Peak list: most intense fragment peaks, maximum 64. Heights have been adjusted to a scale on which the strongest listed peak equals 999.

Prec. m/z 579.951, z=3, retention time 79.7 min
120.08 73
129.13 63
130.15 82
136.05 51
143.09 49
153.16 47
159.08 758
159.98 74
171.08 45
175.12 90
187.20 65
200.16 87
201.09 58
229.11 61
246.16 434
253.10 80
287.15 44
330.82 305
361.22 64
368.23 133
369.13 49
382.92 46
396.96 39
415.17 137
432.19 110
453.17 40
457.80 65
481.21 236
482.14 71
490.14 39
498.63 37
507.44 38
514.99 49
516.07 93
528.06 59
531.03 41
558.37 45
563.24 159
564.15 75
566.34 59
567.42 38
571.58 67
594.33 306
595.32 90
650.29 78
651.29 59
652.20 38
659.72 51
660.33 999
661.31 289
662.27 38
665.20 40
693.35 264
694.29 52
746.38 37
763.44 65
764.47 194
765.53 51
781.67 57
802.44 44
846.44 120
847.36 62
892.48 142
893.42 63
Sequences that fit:
1) DHDLIVAQWPMADAR 99%
Formula: C76H116N22O23S; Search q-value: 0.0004; From protein: Valine--tRNA ligase (valS, A0A147J013); Position in protein: 759-773; Order taken from the database: D1-H2
Peak assignments: imm(W) (159.08), y1 (175.12), y2-NH3 (229.11), y2 (246.16), b2 (253.10), y6(2+) (330.82), y3 (361.22), b3 (368.23), y4 (432.19), b4 (481.21), b4 13C (482.14), y5 (563.24), y5 13C (564.15), b5 (594.33), b5 13C (595.32), y6 (660.33), y6 13C (661.31), b6 (693.35), b6 13C (694.29), b7-H2O (746.38), b7 (764.47), b7 13C (765.53), y7 (846.44), y7 13C (847.36), b8 (892.48), b8 13C (893.42)

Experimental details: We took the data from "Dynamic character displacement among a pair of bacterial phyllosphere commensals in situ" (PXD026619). The study covers Rhizobium sp. Leaf68 and Sphingomonas sp. Leaf257. Enzymatic digestion was performed using trypsin. Instrument = Orbitrap Fusion; fragmentation = HCD. Fragment m/z values are accurate only to about 0.5.